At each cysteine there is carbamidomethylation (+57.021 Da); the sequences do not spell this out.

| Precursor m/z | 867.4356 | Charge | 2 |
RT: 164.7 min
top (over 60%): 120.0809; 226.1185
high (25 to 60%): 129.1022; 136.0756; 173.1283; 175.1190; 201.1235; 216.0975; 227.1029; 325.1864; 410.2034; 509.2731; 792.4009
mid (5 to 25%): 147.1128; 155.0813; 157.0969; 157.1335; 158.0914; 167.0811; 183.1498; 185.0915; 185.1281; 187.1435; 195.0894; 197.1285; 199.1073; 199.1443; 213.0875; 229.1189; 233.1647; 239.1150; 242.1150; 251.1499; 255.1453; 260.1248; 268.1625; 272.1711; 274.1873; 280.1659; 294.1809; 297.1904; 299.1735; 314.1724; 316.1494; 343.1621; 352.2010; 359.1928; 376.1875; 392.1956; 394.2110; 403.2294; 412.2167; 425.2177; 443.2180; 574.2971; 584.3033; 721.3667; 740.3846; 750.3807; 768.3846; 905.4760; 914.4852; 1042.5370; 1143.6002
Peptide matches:
1. IDSQFTHLAFSNTPR [high]
Mods: none
Elemental formula: C77H116N22O24
Calculated mass: 1732.8533 Da
Intensity explained: 31%
Bond coverage: 10 of 14
Species: Chlamydomonas reinhardtii
Measured neutral mass: 1732.857 Da
Annotated peaks:
Imm-F 120.0809
y1-17 158.0914
y1 175.1190
a2 201.1235
b2 229.1189
y2-17 255.1453
y2 272.1711
b3 316.1494
int. THL 352.2010
y5 574.2971
y6 721.3667
y7 792.4009
y8 905.4760
y9 1042.5370
y10 1143.6002

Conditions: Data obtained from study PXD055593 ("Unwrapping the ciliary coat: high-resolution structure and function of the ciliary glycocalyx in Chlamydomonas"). The sample was obtained from Chlamydomonas reinhardtii. Recorded for this sample: strain: M32; genotype: wild type; material: isolated cilia. enzyme=trypsin. Instrument = Q Exactive HF; fragmentation = HCD.